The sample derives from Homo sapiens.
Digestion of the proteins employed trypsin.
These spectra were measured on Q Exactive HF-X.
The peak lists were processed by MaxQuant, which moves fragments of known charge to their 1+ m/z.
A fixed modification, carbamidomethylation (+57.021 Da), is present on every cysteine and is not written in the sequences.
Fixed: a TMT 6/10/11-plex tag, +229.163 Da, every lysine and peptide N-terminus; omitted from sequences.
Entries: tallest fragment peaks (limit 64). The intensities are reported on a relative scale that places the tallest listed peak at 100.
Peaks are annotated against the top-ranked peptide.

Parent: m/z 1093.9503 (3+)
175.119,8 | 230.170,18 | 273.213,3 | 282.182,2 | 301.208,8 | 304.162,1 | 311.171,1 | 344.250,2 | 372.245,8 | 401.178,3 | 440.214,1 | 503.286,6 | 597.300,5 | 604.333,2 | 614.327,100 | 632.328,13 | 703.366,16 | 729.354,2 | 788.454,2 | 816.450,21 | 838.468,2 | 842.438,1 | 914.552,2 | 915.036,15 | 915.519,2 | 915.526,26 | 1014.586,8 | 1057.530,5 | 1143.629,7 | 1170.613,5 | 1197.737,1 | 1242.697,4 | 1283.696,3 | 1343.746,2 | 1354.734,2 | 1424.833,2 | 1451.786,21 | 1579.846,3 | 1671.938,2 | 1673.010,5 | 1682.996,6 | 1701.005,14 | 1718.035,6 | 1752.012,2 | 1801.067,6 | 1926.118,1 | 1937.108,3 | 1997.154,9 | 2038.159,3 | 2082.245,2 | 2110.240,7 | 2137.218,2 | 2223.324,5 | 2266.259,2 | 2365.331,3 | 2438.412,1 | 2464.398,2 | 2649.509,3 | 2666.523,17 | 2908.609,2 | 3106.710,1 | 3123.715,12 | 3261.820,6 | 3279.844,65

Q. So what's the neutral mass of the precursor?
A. The value is 3278.829 Da, the product of (m/z − 1.00728) and 3.

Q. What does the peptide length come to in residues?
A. 26 amino acid residues.

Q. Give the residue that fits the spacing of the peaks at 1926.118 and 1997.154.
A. The spacing of 71.036 matches alanine (A), whose residue mass is 71.037.

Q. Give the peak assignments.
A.
y1	175.119
y2	304.162
y5	614.327
y6	729.354
y7	842.438
y9	1057.530
y10	1170.613
y11	1283.696
y12	1354.734
y13	1451.786
y14	1579.846
y15	1937.108
y16	2038.159
y17	2137.218
y18	2266.259
y19	2365.331
y20	2464.398
y24	2908.609
b1	301.208
b2	372.245
b3	503.286
b4	632.328
b5	703.366
b6	816.450
b7	915.519
b8	1014.586
b9	1143.629
b10	1242.697
b11	1343.746
b12	1701.005
b13++	915.036
b14	1926.118
b15	1997.154
b16	2110.240
b17	2223.324
b19	2438.412
b21	2666.523
y3-NH3	401.178
y5-NH3	597.300
b12-H2O	1682.996
b21-NH3	2649.509
a1	273.213
a2	344.250
a4	604.333
a6	788.454
a12	1673.010
a16	2082.245
precursor	3279.844
internal PAI	282.182
internal PVN	311.171
internal PVNE	440.214
tag ion	230.170

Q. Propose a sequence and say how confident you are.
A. AAMEALVVEVTKQPAIISQLDPVNER 99%

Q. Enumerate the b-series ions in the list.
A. b1, b2, b3, b4, b5, b6, b7, b8, b9, b10, b11, b12, b13, b14, b15, b16, b17, b19 and b21.

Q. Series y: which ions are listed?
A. y1, y2, y5, y6, y7, y9, y10, y11, y12, y13, y14, y15, y16, y17, y18, y19, y20 and y24.